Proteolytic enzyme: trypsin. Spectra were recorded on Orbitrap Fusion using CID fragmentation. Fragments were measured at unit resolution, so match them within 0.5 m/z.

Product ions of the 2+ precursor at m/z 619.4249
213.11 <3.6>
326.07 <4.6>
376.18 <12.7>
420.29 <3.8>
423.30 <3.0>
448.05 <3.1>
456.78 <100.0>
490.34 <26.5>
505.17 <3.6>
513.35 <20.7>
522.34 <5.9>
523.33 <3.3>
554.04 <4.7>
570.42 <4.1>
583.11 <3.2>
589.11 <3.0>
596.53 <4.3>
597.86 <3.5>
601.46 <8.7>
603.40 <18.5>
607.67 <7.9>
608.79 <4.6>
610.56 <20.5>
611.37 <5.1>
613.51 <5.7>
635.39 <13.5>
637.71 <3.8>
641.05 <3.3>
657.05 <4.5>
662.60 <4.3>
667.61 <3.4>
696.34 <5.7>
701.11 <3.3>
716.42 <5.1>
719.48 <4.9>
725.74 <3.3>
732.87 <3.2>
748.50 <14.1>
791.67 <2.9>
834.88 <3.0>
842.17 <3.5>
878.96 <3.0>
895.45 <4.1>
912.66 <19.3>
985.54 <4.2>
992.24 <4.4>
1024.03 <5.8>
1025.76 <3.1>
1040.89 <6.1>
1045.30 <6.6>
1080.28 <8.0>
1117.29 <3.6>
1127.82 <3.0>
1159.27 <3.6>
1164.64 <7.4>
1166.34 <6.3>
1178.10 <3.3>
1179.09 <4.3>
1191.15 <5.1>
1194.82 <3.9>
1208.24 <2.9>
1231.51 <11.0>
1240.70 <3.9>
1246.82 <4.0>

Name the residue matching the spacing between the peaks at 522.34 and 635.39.
Here the gap is 113.05, a match for leucine or isoleucine (L/I) with its residue mass of 113.08.

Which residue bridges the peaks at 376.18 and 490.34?
The distance between the peaks is 114.16, which fits the residue mass of asparagine (N), 114.04.

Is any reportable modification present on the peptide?
Yes, this peptide has a TMT 6/10/11-plex tag on K9.

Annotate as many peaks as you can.
b2 = 213.11 | y1 = 376.18 | b4 = 423.30 | y6++ = 456.78 | y2 = 490.34 | y7++ = 513.35 | b5 = 522.34 | y3 = 603.40 | prec-H2O++ = 610.56 | b6 = 635.39 | y4 = 716.42 | b7 = 748.50 | y6-NH3 = 895.45 | y6 = 912.66 | y7 = 1025.76

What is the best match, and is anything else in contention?
VLLPVLLNK[TMT6plex], 99%

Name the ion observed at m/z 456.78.
m/z: 456.78 | Ion: y6++ | Description: the last 6 residues (PVLLNK), charge 2+

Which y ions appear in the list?
y1, y2, y3, y4, y6 and y7.